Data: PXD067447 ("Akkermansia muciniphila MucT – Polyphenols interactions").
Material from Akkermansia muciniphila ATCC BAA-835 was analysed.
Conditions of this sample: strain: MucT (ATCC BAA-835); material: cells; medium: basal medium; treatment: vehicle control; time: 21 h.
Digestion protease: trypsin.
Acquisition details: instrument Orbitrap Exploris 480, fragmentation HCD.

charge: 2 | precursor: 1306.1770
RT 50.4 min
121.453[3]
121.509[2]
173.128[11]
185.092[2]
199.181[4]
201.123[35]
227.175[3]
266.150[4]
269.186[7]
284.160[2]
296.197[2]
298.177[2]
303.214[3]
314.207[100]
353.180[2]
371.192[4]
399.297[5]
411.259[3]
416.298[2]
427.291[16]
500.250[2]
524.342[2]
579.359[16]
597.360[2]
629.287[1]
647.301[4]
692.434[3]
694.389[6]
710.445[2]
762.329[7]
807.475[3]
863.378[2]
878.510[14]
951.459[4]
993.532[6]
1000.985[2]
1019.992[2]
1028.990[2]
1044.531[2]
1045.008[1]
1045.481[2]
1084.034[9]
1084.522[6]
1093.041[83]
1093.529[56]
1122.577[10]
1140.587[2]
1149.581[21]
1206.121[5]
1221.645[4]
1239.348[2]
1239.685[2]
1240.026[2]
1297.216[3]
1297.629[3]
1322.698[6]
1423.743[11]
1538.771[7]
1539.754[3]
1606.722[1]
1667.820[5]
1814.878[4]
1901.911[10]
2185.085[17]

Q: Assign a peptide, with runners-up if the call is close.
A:
* SIIIPSVSFEDTTVEDAIDYLRK, high, 99%

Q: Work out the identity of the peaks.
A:
173.13 → a2
185.09 → int(PS)
199.18 → int(II-28)
201.12 → b2
227.18 → int(II)
266.15 → int(PSV-18)
284.16 → int(PSV)
296.20 → b3-18
298.18 → int(IPS)
303.21 → y2
314.21 → b3
371.19 → int(PSVS)
399.30 → a4
411.26 → int(IIPS)
416.30 → y3
427.29 → b4
524.34 → b5
579.36 → y4
647.30 → int(PSVSFE)
692.43 → b7-18
694.39 → y5
710.45 → b7
807.48 → y6
878.51 → y7
951.46 → y16^2
993.53 → y8
1000.99 → y17^2
1084.03 → y19-18^2
1084.52 → y19-17^2
1093.04 → y19^2
1122.58 → y9
1149.58 → y20^2
1206.12 → y21^2
1221.65 → y10
1322.70 → y11
1423.74 → y12
1538.77 → y13
1667.82 → y14
1814.88 → y15
1901.91 → y16

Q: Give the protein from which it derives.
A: Type II and III secretion system protein (Amuc_1098, B2UR39), residues 289 to 311.

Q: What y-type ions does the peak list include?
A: y2, y3, y4, y5, y6, y7, y8, y9, y10, y11, y12, y13, y14, y15, y16, y17, y19, y20 and y21.